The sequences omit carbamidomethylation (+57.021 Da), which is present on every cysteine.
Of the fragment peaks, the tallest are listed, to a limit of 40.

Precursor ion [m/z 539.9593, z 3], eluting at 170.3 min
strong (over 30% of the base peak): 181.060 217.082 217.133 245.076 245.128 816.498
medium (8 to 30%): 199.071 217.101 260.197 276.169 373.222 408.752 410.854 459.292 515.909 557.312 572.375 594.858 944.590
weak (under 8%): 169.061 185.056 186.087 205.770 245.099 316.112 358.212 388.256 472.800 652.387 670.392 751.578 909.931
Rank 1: DEANPFKPFLAQLK (almost certain, 99%)
Mods: none
Theoretical neutral mass: 1616.8562 Da
Observed mass: 1616.856 Da
Stretches of unproven order: D1-E2, P5-F6, P8-F9, L13-K14
Ions assigned: internal AN at 186.087; a2 at 217.082; internal PF-CO at 217.133; b2 at 245.076; internal PF at 245.128; y2 at 260.197; internal FK at 276.169; b3 at 316.112; internal PFL at 358.212; internal PFK at 373.222; y3 at 388.256; y7²⁺ at 408.752; y4 at 459.292; y8²⁺ at 472.800; y5 at 572.375; y10²⁺ at 594.858; internal PFLAQL at 670.392; y7 at 816.498; y8 at 944.590

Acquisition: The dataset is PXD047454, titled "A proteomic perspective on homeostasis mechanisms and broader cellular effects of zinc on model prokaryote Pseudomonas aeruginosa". Source organism: Pseudomonas aeruginosa PAO1. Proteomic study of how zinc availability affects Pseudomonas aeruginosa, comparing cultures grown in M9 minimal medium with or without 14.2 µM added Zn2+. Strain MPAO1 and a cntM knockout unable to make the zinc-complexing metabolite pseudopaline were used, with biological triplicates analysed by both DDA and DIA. Sample conditions: material: cells; medium: M9 minimal medium; time: 16 h (mid-log phase). The enzyme used for digestion was trypsin. Analysis was carried out on Q Exactive.